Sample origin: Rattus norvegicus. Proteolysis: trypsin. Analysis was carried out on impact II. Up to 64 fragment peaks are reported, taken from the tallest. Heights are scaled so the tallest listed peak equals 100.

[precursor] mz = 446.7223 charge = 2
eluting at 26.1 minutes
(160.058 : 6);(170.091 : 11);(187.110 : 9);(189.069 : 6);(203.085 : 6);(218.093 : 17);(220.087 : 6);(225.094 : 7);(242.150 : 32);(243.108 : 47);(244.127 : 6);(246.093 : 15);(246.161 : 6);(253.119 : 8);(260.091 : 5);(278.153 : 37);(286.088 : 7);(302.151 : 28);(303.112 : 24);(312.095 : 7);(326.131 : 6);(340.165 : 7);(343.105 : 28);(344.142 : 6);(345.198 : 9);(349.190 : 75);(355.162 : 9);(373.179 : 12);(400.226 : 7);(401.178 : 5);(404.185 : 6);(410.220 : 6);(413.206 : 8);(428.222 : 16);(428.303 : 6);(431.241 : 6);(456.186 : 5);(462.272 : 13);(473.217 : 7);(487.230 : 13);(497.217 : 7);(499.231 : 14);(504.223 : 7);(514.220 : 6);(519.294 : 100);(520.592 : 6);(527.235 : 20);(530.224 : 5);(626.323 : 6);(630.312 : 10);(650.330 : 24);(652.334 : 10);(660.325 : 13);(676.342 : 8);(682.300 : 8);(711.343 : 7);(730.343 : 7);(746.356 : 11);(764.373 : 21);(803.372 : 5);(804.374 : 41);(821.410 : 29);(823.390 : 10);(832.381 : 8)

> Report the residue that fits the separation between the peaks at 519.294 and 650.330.
It works out to 131.036, which fits methionine (M) (residue mass 131.040).

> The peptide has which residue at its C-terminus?
Residue: lysine (K).

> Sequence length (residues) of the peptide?
It has 9 residues.

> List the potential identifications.
AGNMGLAMK, high

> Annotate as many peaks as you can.
y2 278.153, y3 349.190, y4 462.272, y5 519.294, y6 650.330, y7 764.373, y8 821.410, b3 243.108, y8-17 804.374, b3-18 225.094, b6-17 527.235, int(MG) 189.069, int(AM) 203.085, int(GLA) 242.150, int(MGL) 302.151, int(GNM) 303.112

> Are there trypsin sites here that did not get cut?
None were missed.